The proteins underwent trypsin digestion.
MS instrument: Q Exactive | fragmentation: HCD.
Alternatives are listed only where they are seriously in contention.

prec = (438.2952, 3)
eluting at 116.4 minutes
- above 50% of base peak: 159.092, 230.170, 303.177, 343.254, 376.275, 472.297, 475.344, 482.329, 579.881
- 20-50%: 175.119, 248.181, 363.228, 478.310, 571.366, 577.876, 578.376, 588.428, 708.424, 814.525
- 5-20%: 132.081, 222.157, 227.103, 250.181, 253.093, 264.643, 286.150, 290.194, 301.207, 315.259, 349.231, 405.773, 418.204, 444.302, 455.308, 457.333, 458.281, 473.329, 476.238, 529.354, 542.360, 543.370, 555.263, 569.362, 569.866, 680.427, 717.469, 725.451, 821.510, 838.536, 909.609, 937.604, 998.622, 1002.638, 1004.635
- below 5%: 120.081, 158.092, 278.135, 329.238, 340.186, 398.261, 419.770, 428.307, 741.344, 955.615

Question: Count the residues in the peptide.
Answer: 7 residues in total.

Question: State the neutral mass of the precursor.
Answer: Applying (m/z − 1.00728) × 3 yields 1311.864 Da.

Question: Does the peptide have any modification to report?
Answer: Yes - a TMT 6/10/11-plex tag on the N-terminus and a TMT 6/10/11-plex tag on K7.

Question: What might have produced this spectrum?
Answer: [TMT6plex]-IRPELVK[TMT6plex], probability 99%

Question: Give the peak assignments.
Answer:
* 230.17 = intact tag
* 250.18 = b2^2
* 290.19 = b3-NH3^2
* 315.26 = a1
* 340.19 = int PEL
* 343.25 = b1
* 363.23 = b4^2
* 376.28 = y1
* 419.77 = b5^2
* 457.33 = y2-H2O
* 475.34 = y2
* 482.33 = b2-NH3
* 588.43 = y3
* 708.42 = b4-NH3
* 717.47 = y4
* 725.45 = b4
* 814.53 = y5
* 821.51 = b5-NH3
* 838.54 = b5
* 909.61 = a6
* 937.60 = b6

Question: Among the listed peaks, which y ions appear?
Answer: y1, y2, y3, y4 and y5.

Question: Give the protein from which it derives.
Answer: Leukocyte immunoglobulin-like receptor subfamily B member 2 (LILRB2, Q8N423), residues 73 to 79.

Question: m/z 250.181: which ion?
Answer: Peak at m/z 250.181, assigned b2^2: the first 2 residues (IR), charge 2+.

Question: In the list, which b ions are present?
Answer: b1, b2, b4, b5 and b6.